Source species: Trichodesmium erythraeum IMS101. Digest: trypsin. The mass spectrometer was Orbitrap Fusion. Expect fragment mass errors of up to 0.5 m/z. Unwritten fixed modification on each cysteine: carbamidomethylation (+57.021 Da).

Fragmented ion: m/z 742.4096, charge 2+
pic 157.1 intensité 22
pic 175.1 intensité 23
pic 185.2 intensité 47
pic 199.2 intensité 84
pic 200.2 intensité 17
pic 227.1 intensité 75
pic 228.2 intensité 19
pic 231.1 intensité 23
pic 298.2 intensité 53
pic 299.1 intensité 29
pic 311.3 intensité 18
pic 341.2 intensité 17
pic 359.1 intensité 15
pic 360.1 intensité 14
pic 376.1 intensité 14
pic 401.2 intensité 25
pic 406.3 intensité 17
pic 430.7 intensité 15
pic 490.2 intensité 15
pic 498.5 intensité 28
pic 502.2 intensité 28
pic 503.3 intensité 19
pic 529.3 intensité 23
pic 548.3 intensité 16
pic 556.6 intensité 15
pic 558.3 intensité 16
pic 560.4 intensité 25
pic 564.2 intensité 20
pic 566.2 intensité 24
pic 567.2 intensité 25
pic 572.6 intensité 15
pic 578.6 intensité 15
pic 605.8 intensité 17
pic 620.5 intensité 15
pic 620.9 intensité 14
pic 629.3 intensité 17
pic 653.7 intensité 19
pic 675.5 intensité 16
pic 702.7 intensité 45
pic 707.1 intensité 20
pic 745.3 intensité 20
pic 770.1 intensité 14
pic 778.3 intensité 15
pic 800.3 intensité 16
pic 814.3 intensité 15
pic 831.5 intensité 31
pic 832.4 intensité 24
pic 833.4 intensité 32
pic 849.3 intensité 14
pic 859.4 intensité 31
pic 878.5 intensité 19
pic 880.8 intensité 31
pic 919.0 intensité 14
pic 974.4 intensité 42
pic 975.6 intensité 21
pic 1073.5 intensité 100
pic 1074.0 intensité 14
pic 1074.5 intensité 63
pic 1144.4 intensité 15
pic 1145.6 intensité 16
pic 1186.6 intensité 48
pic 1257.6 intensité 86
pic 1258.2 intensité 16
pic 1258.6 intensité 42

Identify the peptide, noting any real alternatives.
1. IIAIVDNSEKPER	very strong, 99%

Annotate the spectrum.
ion	m/z
y1	175.1
y3	401.2
y4	529.3
y6	745.3
y7	859.4
y8	974.4
y9	1073.5
y10	1186.6
y11	1257.6
y11++	629.3
b2	227.1
b3	298.2
y1-H2O	157.1
a2	199.2
y8 isotope	975.6